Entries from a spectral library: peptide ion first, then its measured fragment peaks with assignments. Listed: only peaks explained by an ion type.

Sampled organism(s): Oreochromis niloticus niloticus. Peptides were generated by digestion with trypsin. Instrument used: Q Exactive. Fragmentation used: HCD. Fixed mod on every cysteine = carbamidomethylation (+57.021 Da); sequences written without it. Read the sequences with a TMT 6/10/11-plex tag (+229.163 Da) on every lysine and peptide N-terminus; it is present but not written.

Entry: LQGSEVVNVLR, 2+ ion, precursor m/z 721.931
101.0715/47 <immonium Q>, 102.0556/79 <immonium E>, 112.0874/48 <immonium R-17>, 158.0927/106 <y1-17>, 175.1194/617 <y1>,
186.0872/13 <internal QG>, 186.1244/19 <internal VN-28>, 214.1191/54 <internal VN>, 230.1705/1000 <tag ion>, 271.1771/122 <y2-17>,
288.2035/58 <y2>, 313.1874/36 <internal VVN>, 315.2601/263 <a1>, 343.2549/372 <b1>, 387.2714/17 <y3>,
443.3200/30 <a2>, 471.3141/120 <b2>, 484.2891/44 <y4-17>, 501.3173/29 <y4>, 528.3356/40 <b3>,
587.3737/13 <a4>, 600.3889/17 <y5>, 615.3670/36 <b4>, 699.4583/69 <y6>, 712.9280/36 <prec-18^2>,
713.4230/87 <prec-17^2>, 716.4158/16 <a5>, 744.4103/223 <b5>, 815.4805/33 <a6>, 828.4919/31 <y7>,
843.4793/218 <b6>, 942.5502/109 <b7>, 972.5452/112 <y9>, 1028.5900/16 <a8>, 1056.5923/126 <b8>,
1082.5894/31 <y10-18>, 1083.5844/48 <y10-17>, 1100.6078/112 <y10>, 1155.6567/61 <b9>
Assignment confidence: 0.99

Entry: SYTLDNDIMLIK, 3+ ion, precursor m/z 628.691
104.0531/189 <immonium M>, 136.0756/136 <immonium Y>, 201.1232/85 <internal LD-28>, 202.0822/30 <internal DN-28>, 215.1384/27 <internal TL>,
217.1366/152 <internal IM-28>, 229.1179/54 <internal LD>, 230.0766/161 <internal DN>, 230.1698/597 <tag ion>, 245.1315/72 <internal IM>,
317.2020/110 <b1>, 345.1038/102 <internal DND>, 376.2754/1000 <y1>, 452.2704/30 <a2>, 458.1880/32 <internal LDND>,
480.2654/130 <b2>, 489.3596/759 <y2>, 563.3026/73 <b3-18>, 581.3132/322 <b3>, 602.4438/409 <y3>,
676.3853/32 <b4-18>, 694.3972/217 <b4>, 733.4839/369 <y4>, 809.4238/266 <b5>, 923.4653/55 <b6>,
1021.4700/31 <b7-17>, 1038.4932/704 <b7>, 1151.5787/78 <b8>, 1282.6162/26 <b9>
Assignment confidence: 0.99

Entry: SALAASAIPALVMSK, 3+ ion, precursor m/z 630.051
104.0531/125 <immonium M>, 230.1699/1000 <tag ion>, 282.1809/430 <internal AIP>, 376.2754/884 <y1>, 381.2503/99 <internal PALV>,
388.2390/194 <b2>, 463.3082/461 <y2>, 473.3279/147 <a3>, 501.3232/365 <b3>, 572.3606/258 <b4>,
594.3484/589 <y3>, 643.3984/190 <b5>, 693.4131/271 <y4>, 712.4191/258 <b6-18>, 730.4302/255 <b6>,
783.4553/209 <b7-18>, 801.4666/475 <b7>, 806.4988/77 <y5>, 877.5364/82 <y6>, 914.5507/293 <b8>,
974.5903/268 <y7>
Assignment confidence: 0.99

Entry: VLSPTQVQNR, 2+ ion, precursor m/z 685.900
101.0712/135 <immonium Q>, 112.0870/98 <immonium R-17>, 157.0971/19 <internal SP-28>, 158.0922/107 <y1-17>, 175.1188/260 <y1>,
181.0968/31 <internal PT-18>, 185.0922/21 <internal SP>, 199.1075/27 <internal PT>, 212.1028/19 <internal TQ-18>, 228.1340/40 <internal QV>,
230.1130/27 <internal TQ>, 230.1698/1000 <tag ion>, 243.1082/17 <internal QN>, 272.1351/99 <y2-17>, 289.1616/43 <y2>,
301.2433/339 <a1>, 309.1555/55 <internal PTQ-18>, 327.1659/69 <internal PTQ>, 329.2382/503 <b1>, 400.1932/36 <y3-17>,
414.1988/23 <internal SPTQ>, 414.3282/41 <a2>, 417.2199/26 <y3>, 426.2343/44 <internal PTQV>, 442.3224/269 <b2>,
501.3585/31 <a3>, 511.3445/34 <b3-18>, 513.2669/22 <y9-17^2>, 516.2885/26 <y4>, 529.3542/261 <b3>,
644.3453/26 <y5>, 676.8961/25 <prec-18^2>, 677.3902/69 <prec-17^2>, 709.4436/29 <b5-18>, 727.4542/69 <b5>,
745.3967/22 <y6>, 825.4214/35 <y7-17>, 827.5184/35 <a6>, 837.5036/16 <b6-18>, 842.4471/196 <y7>,
855.5132/152 <b6>, 912.4537/19 <y8-17>, 929.4785/216 <y8>, 954.5809/60 <b7>, 1025.5383/23 <y9-17>,
1042.5624/293 <y9>, 1082.6447/26 <b8>
Assignment confidence: 0.99